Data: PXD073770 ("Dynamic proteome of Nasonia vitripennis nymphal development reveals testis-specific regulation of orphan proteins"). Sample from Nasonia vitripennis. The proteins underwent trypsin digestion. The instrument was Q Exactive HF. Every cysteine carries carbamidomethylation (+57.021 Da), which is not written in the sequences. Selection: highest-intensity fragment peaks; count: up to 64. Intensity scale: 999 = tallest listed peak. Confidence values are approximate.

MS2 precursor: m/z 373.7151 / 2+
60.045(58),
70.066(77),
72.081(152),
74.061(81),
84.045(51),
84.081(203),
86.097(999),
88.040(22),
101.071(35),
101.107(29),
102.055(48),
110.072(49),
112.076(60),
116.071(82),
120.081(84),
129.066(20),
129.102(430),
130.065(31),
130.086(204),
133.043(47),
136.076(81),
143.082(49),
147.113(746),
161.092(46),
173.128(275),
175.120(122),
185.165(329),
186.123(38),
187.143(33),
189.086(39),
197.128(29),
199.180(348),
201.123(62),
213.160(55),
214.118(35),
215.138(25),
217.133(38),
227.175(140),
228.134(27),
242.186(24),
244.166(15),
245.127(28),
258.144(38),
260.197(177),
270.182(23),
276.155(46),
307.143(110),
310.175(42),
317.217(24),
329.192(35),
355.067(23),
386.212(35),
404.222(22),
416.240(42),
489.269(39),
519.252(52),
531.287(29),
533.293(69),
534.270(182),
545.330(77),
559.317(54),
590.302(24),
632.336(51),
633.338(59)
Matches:
1) IVGGICK	90%
Mods: only the fixed ones
Monoisotopic mass: 745.4156 Da
Mass error: +0.0 ppm
Protein match: DAD domain-containing protein (A0A7M7M662)
Protein positions: 45-51
Neutral mass: 745.416 Da
Peak identities: immonium V at 72.081 | immonium K-NH3 at 84.081 | immonium L/I at 86.097 | immonium K at 101.107 | y1-H2O at 129.102 | y1-NH3 at 130.086 | immonium C(cam) at 133.043 | y1 at 147.113 | a2 at 185.165 | b2 at 213.160 | internal VGG at 214.118 | internal GGI at 228.134 | a3 at 242.186 | b3 at 270.182 | y2 at 307.143 | y5 at 534.270 | y6 at 633.338